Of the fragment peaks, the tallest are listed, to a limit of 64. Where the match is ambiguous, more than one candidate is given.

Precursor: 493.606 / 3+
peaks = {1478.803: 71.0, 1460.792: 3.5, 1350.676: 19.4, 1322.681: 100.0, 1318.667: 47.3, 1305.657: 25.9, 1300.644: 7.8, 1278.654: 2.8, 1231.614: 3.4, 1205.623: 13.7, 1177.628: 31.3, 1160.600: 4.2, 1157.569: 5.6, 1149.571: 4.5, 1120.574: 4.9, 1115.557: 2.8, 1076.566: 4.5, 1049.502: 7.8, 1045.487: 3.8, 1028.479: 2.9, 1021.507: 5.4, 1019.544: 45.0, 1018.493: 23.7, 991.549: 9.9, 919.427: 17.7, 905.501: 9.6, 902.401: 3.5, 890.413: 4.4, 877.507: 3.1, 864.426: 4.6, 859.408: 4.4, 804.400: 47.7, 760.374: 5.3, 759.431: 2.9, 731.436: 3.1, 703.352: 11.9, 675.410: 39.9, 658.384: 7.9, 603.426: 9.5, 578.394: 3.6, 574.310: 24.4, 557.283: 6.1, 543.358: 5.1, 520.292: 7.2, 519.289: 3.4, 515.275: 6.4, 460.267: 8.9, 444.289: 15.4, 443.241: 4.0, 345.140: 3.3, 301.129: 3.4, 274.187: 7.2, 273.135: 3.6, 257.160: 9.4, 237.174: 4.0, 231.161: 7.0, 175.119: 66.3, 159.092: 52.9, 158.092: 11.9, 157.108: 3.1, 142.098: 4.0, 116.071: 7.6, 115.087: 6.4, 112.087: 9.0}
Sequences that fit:
#1 (+304.21)-RVDTENWVR (prob. 99%)
Mods: a TMTpro tag on the N-terminus
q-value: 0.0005
Source protein: Titin (TTN, A0A9F5I8Y1)
Protein's organism: Python bivittatus
Stretches of unproven order: none
Assigned peaks: 112.087 is R-NH3 immonium; 157.108 is y1-H2O; 158.092 is y1-NH3; 159.092 is W immonium; 175.119 is y1; 231.161 is b1++; 257.160 is y2-NH3; 273.135 is int. NW-CO; 274.187 is y2; 301.129 is int. NW; 345.140 is int. TEN; 443.241 is y3-NH3; 460.267 is y3; 543.358 is b2-NH3; 557.283 is y4-NH3; 574.310 is y4; 658.384 is b3-NH3; 675.410 is b3; 703.352 is y5; 759.431 is b4-NH3; 804.400 is y6; 877.507 is a5; 902.401 is y7-NH3; 905.501 is b5; 919.427 is y7; 991.549 is a6; 1018.493 is y8; 1019.544 is b6; 1177.628 is a7; 1205.623 is b7; 1478.803 is parent

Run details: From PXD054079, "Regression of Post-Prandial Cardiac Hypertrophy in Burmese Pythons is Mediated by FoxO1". This sample is of Python bivittatus origin. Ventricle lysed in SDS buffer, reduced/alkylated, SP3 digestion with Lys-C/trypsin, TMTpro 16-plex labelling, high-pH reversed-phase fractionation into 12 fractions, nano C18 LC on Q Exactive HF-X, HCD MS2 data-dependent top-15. Sample conditions: material: heart ventricle tissue; mixed: pooled feeding timepoints (TMT multiplex). Digestion was done with trypsin. Spectra from Q Exactive HF-X. Where isotope peaks gave a fragment's charge, it was converted to its singly charged m/z.